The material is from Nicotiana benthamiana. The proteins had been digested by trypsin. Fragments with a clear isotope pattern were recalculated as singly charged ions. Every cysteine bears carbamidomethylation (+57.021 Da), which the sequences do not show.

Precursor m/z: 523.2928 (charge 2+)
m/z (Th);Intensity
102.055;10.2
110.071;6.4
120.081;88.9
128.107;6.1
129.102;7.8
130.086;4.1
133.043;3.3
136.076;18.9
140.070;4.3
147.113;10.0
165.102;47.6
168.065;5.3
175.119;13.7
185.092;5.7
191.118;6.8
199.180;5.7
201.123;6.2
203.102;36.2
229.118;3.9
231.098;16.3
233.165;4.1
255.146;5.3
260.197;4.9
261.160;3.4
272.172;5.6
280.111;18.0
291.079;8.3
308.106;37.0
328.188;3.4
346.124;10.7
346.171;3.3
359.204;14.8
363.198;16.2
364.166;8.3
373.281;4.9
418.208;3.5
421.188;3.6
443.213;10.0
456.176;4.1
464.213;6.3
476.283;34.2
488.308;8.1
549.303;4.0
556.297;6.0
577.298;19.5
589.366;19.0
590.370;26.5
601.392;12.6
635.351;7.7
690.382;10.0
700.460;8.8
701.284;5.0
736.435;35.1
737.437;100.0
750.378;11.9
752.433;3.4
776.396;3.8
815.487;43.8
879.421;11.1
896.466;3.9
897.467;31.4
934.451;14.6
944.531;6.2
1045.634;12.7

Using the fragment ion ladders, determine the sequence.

The precursor's neutral mass is 1044.571 Da, given m/z 523.2928 and charge 2+.

y series | from C-terminus | start H2O + H+ (19.018):
y1 147.113: +128.095 = K
y2 260.197: +113.084 = L/I
y3 373.281: +113.084 = L/I
y4 488.308: +115.027 = D
y5 601.392: +113.084 = L/I
y6 700.460: +99.068 = V
y7 815.487: +115.027 = D
y8 944.531: +129.044 = E
What is left from the last y ion to MH+: 101.05 = T

b series, read from the N-terminus, starting from a proton (1.007):
b2 231.098: +230.091 = perhaps E + T, or M + V (order unknown)
b3 346.124: +115.026 = D

Match = TEDVIDLLK, mass (calc.) = 1044.570 Da. The mass differences alone cannot distinguish L from I.

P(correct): 0.99
Peak labels:
Imm-E 102.055
y1-H2O 129.102
y1-NH3 130.086
y1 147.113
a2 203.102
b2 231.098
y2 260.197
b3 346.124
y3 373.281
y4 488.308
y5 601.392
y6 700.460
y7 815.487
y8 944.531